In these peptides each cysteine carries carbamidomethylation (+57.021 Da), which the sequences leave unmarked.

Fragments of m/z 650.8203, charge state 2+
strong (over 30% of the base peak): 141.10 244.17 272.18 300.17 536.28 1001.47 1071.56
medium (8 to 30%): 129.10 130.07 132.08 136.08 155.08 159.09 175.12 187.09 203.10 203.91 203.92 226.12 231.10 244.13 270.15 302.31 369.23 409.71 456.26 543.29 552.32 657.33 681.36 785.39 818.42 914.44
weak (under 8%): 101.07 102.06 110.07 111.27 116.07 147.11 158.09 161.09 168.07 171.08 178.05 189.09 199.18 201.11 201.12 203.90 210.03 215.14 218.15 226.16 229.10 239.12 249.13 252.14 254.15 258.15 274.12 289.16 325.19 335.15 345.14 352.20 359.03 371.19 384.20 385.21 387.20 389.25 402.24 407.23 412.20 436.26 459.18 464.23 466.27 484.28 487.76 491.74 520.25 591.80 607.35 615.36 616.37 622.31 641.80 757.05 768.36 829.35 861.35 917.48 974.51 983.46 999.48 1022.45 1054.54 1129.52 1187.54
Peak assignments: 175.12 y1, 369.23 y3, 456.26 y4, 543.29 y5, 657.33 y6, 785.39 y7, 914.44 y8, 1001.47 y9, 1187.54 y10, 300.17 b2, 387.20 b3, 158.09 y1-NH3, 352.20 y3-NH3, 768.36 y7-NH3, 983.46 y9-H2O, 345.14 int(SEQ), 459.18 int(SEQN), 101.07 immonium Q, 102.06 immonium E, 159.09 immonium W
Best hit: LWSEQNSSPPR - 0.99
Modified residues: none
Formula: C56H85N17O19
Explained intensity: 31%
Cleavages seen: 9 of 10
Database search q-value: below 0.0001
Taxon: Bos taurus

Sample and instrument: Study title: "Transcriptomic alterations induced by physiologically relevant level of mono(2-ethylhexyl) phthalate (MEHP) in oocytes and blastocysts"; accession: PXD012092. organism=Bos taurus. Pooled oocytes lysed in 8 M urea, reduced, alkylated, trypsin digested, desalted on Oasis HLB; nanoAcquity UPLC with a T3 HSS C18 column and a 155 min gradient; Q Exactive HF, DDA Top20. The sample: material: in vitro matured oocytes (pool of 200). Proteolytic enzyme: trypsin.